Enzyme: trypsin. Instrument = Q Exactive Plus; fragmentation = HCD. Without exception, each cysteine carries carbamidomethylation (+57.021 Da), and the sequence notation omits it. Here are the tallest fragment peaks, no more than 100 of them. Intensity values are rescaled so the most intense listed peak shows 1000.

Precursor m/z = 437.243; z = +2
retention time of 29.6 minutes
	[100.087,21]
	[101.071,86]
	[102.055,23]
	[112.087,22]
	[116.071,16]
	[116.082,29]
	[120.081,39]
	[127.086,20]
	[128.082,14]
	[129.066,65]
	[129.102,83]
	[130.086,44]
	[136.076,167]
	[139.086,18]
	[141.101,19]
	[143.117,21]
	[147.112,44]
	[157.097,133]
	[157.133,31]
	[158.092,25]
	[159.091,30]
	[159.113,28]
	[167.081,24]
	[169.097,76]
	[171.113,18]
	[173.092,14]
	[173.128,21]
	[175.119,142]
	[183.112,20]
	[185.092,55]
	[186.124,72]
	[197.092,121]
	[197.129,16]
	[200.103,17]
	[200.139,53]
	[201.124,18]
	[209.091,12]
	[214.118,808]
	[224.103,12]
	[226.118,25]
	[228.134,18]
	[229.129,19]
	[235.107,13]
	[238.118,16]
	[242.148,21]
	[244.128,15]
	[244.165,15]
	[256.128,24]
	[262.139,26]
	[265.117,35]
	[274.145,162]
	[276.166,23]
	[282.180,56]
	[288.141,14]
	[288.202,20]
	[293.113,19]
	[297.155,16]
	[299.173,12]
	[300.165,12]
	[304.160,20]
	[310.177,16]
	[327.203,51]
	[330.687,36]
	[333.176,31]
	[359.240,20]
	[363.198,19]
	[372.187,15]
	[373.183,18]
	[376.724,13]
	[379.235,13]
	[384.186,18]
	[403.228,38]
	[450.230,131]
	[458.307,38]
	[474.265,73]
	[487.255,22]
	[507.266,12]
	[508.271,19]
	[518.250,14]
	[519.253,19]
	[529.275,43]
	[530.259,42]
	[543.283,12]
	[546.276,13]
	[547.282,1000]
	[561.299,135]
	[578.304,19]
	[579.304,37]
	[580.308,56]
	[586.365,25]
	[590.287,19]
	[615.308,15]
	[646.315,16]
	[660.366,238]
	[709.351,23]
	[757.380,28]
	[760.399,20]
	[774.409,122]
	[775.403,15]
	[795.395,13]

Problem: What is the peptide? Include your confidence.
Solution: VNLPSSTR
Confidence: high

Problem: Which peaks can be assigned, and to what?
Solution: 112.087 = imm(R-NH3); 157.097 = int. PS-CO; 158.092 = y1-NH3; 167.081 = int. PS-H2O; 175.119 = y1; 185.092 = int. PS; 186.124 = a2; 197.092 = b2-NH3; 200.139 = int. NL-CO; 214.118 = b2; 228.134 = int. NL; 274.145 = y5++; 276.166 = y2; 310.177 = b3-NH3; 327.203 = b3; 330.687 = y6++; 363.198 = y3; 450.230 = y4; 529.275 = y5-H2O; 530.259 = y5-NH3; 547.282 = y5; 580.308 = b6-H2O; 660.366 = y6; 757.380 = y7-NH3; 774.409 = y7

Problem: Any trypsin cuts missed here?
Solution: The peptide contains none.

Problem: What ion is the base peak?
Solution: Peak m/z 547.282 -> y5: the last 5 residues (PSSTR), charge 1+.

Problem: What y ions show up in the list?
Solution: y1, y2, y3, y4, y5, y6 and y7.

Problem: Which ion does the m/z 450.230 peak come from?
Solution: m/z 450.230 is labelled y4, which refers to the last 4 residues (SSTR), charge 1+.